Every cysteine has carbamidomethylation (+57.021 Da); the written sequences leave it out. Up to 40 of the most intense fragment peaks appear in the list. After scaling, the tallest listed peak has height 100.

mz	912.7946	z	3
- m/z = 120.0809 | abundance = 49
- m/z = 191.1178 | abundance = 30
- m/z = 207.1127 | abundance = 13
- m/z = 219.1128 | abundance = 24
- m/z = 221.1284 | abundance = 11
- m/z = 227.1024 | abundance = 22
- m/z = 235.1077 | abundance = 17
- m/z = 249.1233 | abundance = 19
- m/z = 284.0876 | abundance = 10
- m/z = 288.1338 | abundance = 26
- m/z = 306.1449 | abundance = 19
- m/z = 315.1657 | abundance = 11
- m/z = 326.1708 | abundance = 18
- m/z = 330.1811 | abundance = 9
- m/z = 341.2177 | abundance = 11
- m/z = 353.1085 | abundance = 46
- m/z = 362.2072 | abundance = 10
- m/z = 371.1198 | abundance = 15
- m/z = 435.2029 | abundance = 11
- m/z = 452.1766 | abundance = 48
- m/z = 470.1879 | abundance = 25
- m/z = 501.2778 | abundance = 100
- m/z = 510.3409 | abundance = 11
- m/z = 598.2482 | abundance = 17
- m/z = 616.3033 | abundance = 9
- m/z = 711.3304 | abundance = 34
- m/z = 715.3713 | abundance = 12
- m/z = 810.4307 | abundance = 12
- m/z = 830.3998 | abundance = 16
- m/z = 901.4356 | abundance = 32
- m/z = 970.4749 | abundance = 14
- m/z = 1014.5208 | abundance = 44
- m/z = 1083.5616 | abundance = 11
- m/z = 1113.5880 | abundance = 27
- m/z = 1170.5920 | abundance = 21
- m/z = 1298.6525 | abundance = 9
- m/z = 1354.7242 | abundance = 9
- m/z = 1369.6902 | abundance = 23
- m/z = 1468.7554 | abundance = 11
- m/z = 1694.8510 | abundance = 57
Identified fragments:
mz,ion
510.3409,y4
970.4749,y8
1083.5616,y9 +L
1170.5920,y10 +S
1298.6525,y11 +Q
1369.6902,y12 +A
1468.7554,y13 +V
1694.8510,y15 +PE
219.1128,b2 +AF
306.1449,b3 +S
288.1338,b3-H2O
435.2029,b4-H2O
191.1178,a2
326.1708,int(PEV)
362.2072,int(TFL)
120.0809,imm. F
Peptide matches:
  AFSFVTFLEPEVAQSLCGQDHIIK [fairly high, 90%]
PTMs: only the fixed ones
Molecular formula: C125H190N30O37S
Calculated mass: 2735.3629 Da
Precursor error: -0.3 ppm
Bonds covered: 10 of 23
Order not fixed by the main ion series: A1-F2, F4-E9, P10-E11, C17-D20, H21-K24

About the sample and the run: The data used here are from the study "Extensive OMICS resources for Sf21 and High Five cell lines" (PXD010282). The study's record names Spodoptera frugiperda and Trichoplusia ni. Conditions of this sample: strain: Sf21; material: cells; extract: tryptic peptides, high pH reversed-phase prefractionated; method: MaxQuant Andromeda peak list, HCD FTMS. Digestion of the proteins employed trypsin. Fragment m/z values are singly charged equivalents where a charge could be assigned, and as recorded otherwise.